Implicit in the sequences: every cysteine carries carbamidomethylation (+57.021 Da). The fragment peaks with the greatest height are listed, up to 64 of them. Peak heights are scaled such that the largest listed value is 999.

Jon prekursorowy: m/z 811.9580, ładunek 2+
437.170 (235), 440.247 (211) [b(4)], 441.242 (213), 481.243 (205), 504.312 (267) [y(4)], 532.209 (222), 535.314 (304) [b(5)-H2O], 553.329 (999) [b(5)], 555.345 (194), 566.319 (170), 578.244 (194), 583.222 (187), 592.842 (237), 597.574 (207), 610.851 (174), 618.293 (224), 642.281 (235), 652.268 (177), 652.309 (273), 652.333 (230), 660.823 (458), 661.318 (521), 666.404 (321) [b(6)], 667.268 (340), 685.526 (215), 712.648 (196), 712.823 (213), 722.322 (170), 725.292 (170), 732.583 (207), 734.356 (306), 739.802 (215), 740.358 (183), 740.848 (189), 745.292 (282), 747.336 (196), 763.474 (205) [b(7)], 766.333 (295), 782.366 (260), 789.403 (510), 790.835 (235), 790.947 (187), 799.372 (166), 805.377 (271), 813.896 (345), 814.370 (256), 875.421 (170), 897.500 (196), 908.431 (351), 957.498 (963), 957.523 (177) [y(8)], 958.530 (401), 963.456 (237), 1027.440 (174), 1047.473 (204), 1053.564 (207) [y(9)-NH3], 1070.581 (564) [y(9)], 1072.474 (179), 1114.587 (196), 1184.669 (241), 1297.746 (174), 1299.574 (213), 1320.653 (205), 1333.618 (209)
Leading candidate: TPQLIIPNQNPFLK
P(correct): 0.70

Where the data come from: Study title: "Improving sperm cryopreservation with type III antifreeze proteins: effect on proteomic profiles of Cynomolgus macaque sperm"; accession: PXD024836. The sample was digested using trypsin. Instrument used: timsTOF Pro.